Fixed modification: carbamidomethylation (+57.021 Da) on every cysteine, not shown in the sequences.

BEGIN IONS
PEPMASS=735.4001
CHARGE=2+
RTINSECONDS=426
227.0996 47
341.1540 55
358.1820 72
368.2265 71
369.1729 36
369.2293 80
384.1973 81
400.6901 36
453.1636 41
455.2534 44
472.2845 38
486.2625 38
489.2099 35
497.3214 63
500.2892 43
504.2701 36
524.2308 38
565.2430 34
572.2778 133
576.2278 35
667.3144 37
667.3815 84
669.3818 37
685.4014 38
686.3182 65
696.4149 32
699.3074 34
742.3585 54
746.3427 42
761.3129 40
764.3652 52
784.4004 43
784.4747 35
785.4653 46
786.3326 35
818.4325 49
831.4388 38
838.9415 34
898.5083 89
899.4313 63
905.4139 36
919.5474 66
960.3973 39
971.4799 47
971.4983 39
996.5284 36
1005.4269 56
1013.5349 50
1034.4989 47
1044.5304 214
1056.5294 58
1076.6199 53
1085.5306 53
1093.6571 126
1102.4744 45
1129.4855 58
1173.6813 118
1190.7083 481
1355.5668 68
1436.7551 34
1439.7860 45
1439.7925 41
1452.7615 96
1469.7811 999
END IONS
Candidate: SNRVDNVNVSPLR
Est. probability: 99%
PTMs: none; Intensity explained: 37%; Backbone bonds with an ion: 8 of 12; Protein: Protein SRL3 (SRL3, P36167); Protein's organism: Saccharomyces cerevisiae
Labelled peaks:
mz,ion
341.1540,b3-17
358.1820,b3
368.2265,y3-17
472.2845,y4
572.2778,b5
667.3815,y6-18
685.4014,y6
686.3182,b6
898.5083,y8
899.4313,b8
1013.5349,y9
1085.5306,b10
1469.7811,precursor

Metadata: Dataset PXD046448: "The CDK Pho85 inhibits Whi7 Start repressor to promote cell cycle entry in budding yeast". Origin (species): Saccharomyces cerevisiae. The sample: genotype: wild type; method: TiO2 phospho enrichment, timsTOF Flex ddaPASEF. Proteolytic enzyme: trypsin.